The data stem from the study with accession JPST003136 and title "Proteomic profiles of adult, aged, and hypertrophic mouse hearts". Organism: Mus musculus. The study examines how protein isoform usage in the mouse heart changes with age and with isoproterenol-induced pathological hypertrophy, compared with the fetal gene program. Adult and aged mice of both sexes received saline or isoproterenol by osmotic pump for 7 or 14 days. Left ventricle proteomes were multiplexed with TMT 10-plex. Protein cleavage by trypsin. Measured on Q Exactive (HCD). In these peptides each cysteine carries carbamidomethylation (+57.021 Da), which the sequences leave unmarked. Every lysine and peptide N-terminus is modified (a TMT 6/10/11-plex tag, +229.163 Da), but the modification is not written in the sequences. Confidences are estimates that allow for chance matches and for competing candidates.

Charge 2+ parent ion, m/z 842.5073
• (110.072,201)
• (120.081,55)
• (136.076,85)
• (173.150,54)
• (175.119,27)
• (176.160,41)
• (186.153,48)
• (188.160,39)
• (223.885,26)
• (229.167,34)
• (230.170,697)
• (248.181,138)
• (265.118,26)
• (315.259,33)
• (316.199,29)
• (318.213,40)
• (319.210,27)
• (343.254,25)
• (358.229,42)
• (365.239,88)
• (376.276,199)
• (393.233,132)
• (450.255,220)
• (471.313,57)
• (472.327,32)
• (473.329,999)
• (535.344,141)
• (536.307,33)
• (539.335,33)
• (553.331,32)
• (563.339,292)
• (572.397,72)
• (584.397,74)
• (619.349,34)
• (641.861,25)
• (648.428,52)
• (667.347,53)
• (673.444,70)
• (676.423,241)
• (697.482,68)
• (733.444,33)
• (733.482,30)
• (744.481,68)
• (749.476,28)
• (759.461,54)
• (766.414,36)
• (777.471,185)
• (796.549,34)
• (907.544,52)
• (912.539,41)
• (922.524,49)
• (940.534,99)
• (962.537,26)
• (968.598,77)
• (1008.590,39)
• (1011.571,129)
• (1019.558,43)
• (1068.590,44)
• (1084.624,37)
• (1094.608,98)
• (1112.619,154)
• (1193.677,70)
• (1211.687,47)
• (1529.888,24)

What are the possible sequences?
YGLLTYATVPK (99%)

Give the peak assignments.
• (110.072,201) ?
• (120.081,55) ?
• (136.076,85) imm Y
• (173.150,54) ?
• (175.119,27) ?
• (176.160,41) ?
• (186.153,48) ?
• (188.160,39) ?
• (223.885,26) ?
• (229.167,34) ?
• (230.170,697) whole tag
• (248.181,138) ?
• (265.118,26) int. TY
• (315.259,33) ?
• (316.199,29) ?
• (318.213,40) ?
• (319.210,27) ?
• (343.254,25) ?
• (358.229,42) ?
• (365.239,88) a1
• (376.276,199) y1
• (393.233,132) b1
• (450.255,220) b2
• (471.313,57) ?
• (472.327,32) ?
• (473.329,999) y2
• (535.344,141) a3
• (536.307,33) ?
• (539.335,33) ?
• (553.331,32) ?
• (563.339,292) b3
• (572.397,72) y3
• (584.397,74) ?
• (619.349,34) ?
• (641.861,25) ?
• (648.428,52) a4
• (667.347,53) ?
• (673.444,70) y4
• (676.423,241) b4
• (697.482,68) ?
• (733.444,33) ?
• (733.482,30) ?
• (744.481,68) y5
• (749.476,28) a5
• (759.461,54) b5-H2O
• (766.414,36) ?
• (777.471,185) b5
• (796.549,34) ?
• (907.544,52) y6
• (912.539,41) a6
• (922.524,49) b6-H2O
• (940.534,99) b6
• (962.537,26) ?
• (968.598,77) ?
• (1008.590,39) y7
• (1011.571,129) b7
• (1019.558,43) ?
• (1068.590,44) ?
• (1084.624,37) a8
• (1094.608,98) b8-H2O
• (1112.619,154) b8
• (1193.677,70) b9-H2O
• (1211.687,47) b9
• (1529.888,24) ?

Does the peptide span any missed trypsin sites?
Zero missed sites.

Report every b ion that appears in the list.
b1, b2, b3, b4, b5, b6, b7, b8 and b9.

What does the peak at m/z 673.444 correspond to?
For m/z 673.444, the assignment is y4: the last 4 residues (TVPK), charge 1+.